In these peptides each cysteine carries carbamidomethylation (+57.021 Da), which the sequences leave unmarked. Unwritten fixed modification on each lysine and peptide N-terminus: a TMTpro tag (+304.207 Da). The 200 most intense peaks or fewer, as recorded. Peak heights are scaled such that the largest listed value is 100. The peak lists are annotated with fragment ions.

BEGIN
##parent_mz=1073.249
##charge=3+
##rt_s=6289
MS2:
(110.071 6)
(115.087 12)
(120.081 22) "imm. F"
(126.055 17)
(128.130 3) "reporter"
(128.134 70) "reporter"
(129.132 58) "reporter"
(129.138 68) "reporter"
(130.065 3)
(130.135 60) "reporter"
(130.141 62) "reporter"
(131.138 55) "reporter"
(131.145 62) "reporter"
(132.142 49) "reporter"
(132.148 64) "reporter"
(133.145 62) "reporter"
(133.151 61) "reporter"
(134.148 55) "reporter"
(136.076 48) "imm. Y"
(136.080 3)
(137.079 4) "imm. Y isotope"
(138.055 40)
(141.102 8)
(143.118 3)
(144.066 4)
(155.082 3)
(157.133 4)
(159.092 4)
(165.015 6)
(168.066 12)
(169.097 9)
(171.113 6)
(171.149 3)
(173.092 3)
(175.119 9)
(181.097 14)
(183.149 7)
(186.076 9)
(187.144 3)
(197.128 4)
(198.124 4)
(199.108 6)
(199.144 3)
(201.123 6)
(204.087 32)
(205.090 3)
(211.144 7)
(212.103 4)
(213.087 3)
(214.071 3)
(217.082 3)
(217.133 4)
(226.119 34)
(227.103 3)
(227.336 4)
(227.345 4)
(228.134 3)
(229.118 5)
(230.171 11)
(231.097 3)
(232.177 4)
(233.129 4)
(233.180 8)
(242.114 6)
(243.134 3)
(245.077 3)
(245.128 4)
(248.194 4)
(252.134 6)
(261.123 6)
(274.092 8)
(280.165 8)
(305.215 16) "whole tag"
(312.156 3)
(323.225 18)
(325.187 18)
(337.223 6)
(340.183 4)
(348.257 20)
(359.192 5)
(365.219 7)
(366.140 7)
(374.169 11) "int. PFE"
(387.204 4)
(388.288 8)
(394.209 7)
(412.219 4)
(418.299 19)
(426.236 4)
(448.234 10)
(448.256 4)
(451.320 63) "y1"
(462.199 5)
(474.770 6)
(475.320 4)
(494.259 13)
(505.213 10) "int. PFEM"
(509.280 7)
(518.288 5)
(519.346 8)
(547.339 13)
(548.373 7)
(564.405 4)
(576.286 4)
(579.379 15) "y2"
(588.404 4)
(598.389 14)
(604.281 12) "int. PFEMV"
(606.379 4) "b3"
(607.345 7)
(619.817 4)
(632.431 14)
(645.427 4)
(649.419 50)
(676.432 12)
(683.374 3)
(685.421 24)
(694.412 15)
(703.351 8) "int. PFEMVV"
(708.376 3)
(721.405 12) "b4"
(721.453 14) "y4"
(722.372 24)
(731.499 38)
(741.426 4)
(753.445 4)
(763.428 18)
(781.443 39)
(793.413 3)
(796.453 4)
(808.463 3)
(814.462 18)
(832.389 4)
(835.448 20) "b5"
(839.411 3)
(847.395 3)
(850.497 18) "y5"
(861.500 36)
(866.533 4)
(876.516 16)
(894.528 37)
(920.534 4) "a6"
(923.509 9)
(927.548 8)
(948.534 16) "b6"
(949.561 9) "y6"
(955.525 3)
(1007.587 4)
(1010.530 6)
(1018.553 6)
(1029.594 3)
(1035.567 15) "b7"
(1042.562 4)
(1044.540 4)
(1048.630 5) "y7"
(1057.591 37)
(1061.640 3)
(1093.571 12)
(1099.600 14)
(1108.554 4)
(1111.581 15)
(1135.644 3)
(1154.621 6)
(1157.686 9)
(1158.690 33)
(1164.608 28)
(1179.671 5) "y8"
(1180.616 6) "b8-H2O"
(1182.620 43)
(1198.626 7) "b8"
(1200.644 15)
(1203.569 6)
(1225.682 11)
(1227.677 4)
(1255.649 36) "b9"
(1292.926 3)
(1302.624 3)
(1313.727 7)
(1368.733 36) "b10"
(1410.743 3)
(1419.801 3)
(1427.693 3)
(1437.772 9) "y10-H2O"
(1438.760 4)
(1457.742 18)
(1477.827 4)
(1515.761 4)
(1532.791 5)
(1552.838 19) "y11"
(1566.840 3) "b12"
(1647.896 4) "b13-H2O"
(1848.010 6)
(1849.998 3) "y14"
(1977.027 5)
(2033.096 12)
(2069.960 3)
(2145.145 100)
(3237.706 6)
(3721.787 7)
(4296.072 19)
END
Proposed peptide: SITDNISYGLPTVPFEMVVEAAQK (confidence 98%)
Modifications: only the fixed ones
Formula: C133[13C]14H235N29[15N]4O44S
Monoisotopic mass: 3216.7237 Da
Explained intensity: 43%
Bonds covered: 17 of 23
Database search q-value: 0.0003
From protein: ABC-type oligopeptide transporter ABCB9 (Abcb9, Q9QYJ4)
Protein positions: 591-614
Organism: Rattus norvegicus
Order not fixed by the main ion series: S1-T3, P11-T12, P14-E16

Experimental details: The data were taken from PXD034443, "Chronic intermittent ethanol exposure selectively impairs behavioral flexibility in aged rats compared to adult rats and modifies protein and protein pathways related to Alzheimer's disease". Organism(s): Rattus norvegicus. Conditions of this sample: material: hippocampus; time: aged (70 weeks old at start); tmt mix: ethanol gavage and water gavage rats; fraction: 8. Protease: trypsin. These spectra were measured on Q Exactive HF.